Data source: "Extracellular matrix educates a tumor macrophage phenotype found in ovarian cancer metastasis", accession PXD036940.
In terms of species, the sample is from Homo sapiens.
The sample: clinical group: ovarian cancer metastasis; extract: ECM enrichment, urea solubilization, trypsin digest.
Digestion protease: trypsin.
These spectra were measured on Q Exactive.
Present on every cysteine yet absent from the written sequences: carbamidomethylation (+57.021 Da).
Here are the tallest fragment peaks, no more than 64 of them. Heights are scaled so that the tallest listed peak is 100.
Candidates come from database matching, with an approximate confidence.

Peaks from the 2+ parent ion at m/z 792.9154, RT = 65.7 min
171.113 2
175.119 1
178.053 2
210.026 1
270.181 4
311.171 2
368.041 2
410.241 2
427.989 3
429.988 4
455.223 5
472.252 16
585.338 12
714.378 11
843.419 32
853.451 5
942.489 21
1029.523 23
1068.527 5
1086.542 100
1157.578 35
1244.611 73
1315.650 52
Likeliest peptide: GIVASAGSVEELPAER
Chance of being right: 0.99
Formula: C67H113N19O25
Intensity explained: 95%
Bond coverage: 12 of 15
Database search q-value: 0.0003
Protein: Perilipin-4 (PLIN4, Q96Q06)
Position in protein: 1314-1329
Organism: Homo sapiens
Specificity: one end was not made by the enzyme
Residues the ladder does not order: G1-I2, P13-E15
Ions assigned:
mz,ion
175.119,y1
472.252,y4
585.338,y5
714.378,y6
843.419,y7
942.489,y8
1029.523,y9
1086.542,y10
1157.578,y11
1244.611,y12
1315.650,y13
171.113,b2
270.181,b3
455.223,y4-NH3
1068.527,y10-H2O
410.241,b5-H2O